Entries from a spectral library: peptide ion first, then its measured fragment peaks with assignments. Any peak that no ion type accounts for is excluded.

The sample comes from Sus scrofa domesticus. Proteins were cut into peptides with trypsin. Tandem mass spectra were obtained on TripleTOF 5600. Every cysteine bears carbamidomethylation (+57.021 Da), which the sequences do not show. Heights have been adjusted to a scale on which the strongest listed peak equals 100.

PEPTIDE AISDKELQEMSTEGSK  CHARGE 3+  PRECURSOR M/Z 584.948
[
129.1033 [14] "y1-H2O"
157.1327 [43] "a2"
185.1292 [8] "b2"
288.1210 [6] "int(TEG)"
291.1631 [10] "y3"
460.2049 [13] "int(SDKE)"
608.2906 [25] "y6"
644.3259 [7] "b6"
739.3307 [30] "y7"
741.3435 [8] "y13(2+)"
868.3708 [35] "y8"
979.4058 [11] "y9-NH3"
996.4173 [7] "y9"
1014.5170 [13] "b9"
1109.5038 [16] "y10"
1238.5624 [13] "y11"
1550.7048 [13] "y14-H2O"
1568.7227 [100] "y14"
]
How sure: 99%

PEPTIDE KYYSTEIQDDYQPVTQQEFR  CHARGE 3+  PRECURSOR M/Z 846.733
[
136.0752 [9] "immonium Y"
197.1275 [3] "int(PV)"
244.0921 [3] "int(QD)"
251.1003 [3] "int(YS)"
258.1090 [5] "int(QE)"
322.1852 [4] "y2"
357.1745 [3] "int(IQD)"
437.2253 [3] "b3-H2O"
451.2325 [4] "y3"
455.2355 [4] "b3"
502.7567 [7] "y8(2+)"
557.7854 [2] "y9-H2O(2+)"
579.2919 [10] "y4"
643.3072 [4] "b5"
754.3433 [4] "b6-H2O"
772.3479 [15] "b6"
808.3914 [25] "y6"
840.7347 [3] "prec-H2O(3+)"
857.4414 [5] "a7"
867.4142 [3] "b7-H2O"
885.4366 [14] "b7"
907.4567 [3] "y7"
987.4873 [3] "y8-NH3"
1004.5142 [100] "y8"
1013.4772 [8] "b8"
1115.5603 [5] "y9-NH3"
1132.5530 [7] "y9"
1226.5052 [3] "b10-NH3"
1243.5566 [18] "b10"
1378.6102 [2] "a11"
1389.5963 [2] "b11-NH3"
1406.6344 [9] "b11"
]
How sure: 99%

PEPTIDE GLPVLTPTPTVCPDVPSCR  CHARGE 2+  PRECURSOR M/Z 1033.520
[
215.1393 [6] "int(LT)"
268.1653 [6] "b3"
310.2131 [8] "int(LPV)"
367.2301 [10] "b4"
411.2609 [6] "int(PVLT)"
480.3196 [5] "b5"
519.2367 [13] "y4"
553.3741 [6] "a6"
581.3580 [6] "b6"
618.3058 [10] "y5"
734.3273 [4] "y13-H2O(2+)"
743.3446 [4] "y13(2+)"
830.3793 [15] "y7"
948.4656 [6] "y17(2+)"
990.4240 [8] "y8"
1024.5275 [14] "prec-H2O(2+)"
1058.6438 [3] "b11-H2O"
1287.5878 [14] "y11"
1467.6799 [6] "y13-H2O"
1485.6882 [100] "y13"
]
How sure: 99%